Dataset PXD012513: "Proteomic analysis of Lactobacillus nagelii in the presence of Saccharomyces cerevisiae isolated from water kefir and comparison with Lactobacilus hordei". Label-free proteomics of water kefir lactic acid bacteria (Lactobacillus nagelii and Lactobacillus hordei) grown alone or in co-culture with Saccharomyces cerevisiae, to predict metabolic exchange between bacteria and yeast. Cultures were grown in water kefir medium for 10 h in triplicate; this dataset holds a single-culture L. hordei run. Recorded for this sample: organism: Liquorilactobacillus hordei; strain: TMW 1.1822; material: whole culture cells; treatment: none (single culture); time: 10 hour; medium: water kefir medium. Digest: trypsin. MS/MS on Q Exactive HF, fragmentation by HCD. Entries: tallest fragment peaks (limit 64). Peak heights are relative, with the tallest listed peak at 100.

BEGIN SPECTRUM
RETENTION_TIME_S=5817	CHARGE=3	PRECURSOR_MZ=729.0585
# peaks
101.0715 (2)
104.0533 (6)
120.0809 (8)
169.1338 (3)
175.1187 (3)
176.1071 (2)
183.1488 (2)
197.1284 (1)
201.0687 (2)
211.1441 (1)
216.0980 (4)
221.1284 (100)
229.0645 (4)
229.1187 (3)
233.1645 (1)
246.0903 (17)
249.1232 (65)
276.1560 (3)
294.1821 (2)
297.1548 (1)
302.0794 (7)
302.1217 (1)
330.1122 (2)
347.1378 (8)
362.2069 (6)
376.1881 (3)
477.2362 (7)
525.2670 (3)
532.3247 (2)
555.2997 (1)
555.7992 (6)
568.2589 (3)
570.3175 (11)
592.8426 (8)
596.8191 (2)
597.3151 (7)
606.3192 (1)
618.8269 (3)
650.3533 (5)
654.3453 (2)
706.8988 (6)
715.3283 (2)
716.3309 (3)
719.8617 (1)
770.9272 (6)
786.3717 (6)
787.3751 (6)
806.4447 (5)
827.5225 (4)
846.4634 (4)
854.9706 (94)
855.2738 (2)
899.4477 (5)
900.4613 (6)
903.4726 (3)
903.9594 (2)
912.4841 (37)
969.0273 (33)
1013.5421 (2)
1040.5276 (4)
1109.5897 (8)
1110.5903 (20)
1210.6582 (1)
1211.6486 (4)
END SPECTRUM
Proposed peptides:
1) TFIDPAQLDLEDRVVAINR 0.99
Calculated monoisotopic mass: 2184.1539 Da; Precursor mass error: -0.1 ppm; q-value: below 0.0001; Precursor neutral mass: 2184.154 Da; Order taken from the database: T1-F2, L10-D12, R13-N18
Ions assigned:
ion	m/z
immonium Q	101.0715
immonium F	120.0809
y1	175.1187
a2	221.1284
internal-ID	229.1187
b2	249.1232
internal-PAQ	297.1548
b3	362.2069
internal-FID	376.1881
b4	477.2362
internal-PAQLD	525.2670
y10^2	592.8426
y11^2	650.3533
y12^2	706.8988
y13^2	770.9272
y14^2	806.4447
y7	827.5225
y15-NH3^2	846.4634
y15^2	854.9706
y16-H2O^2	903.4726
y16^2	912.4841
y17^2	969.0273
Another precursor seems to contribute: MNTPLLAFYEEK [z=2] - b2 246.0903, y2 276.1560, b3 347.1378, y4 568.2589, y5 715.3283, y6 786.3717, y7 899.4477, y9 1109.5897